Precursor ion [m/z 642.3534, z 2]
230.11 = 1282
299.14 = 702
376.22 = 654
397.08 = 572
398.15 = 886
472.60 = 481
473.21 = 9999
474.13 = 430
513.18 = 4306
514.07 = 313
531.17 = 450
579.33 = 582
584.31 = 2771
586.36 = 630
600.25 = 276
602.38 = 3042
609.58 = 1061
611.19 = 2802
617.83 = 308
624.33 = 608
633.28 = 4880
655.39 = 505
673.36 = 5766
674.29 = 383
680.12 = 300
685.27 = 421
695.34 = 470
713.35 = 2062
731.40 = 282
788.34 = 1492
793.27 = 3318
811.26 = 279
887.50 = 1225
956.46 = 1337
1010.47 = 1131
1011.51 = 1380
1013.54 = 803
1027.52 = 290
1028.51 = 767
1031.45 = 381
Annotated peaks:
376.22  y1 +K(tmt)
473.21  y2 +P
586.36  y3 +I
673.36  y4 +S
788.34  y5 +D
887.50  y6 +V
397.08  b1 +(tmt)-S(ph)
611.19  b3 +VD
811.26  b5 +SI
655.39  y4-H2O
398.15  b2-H3PO4
513.18  b3-H3PO4
600.25  b4-H3PO4
680.12  b4-H2O
713.35  b5-H3PO4
793.27  b5-H2O
633.28  precursor-H2O++
474.13  y2 isotope
514.07  b3-H3PO4 isotope
674.29  y4 isotope
Proposed peptide: (tmt)-S(ph)VDSIPK(tmt)
Estimated probability: 99%
Alternative assignments: -
Theoretical neutral mass: 1282.6940 Da
Mass error: -1.3 ppm
Share of listed intensity explained: 69%
Protein match: All-trans-retinol dehydrogenase [NAD(+)] ADH4 (ADH4, P08319)
Location: 330-336
Taxon: Homo sapiens
Neutral mass: 1282.692 Da
Stretches of unproven order: none

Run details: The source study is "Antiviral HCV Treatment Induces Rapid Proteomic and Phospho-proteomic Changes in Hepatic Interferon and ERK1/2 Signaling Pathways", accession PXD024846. The origin of the sample is Homo sapiens. Conditions of this sample: material: liver biopsy; clinical group: chronic hepatitis C virus infection; treatment: before and after direct-acting antiviral therapy mixed in TMT plex. The measurements were made on Orbitrap Fusion. Fragments were measured at unit resolution, so match them within 0.5 m/z.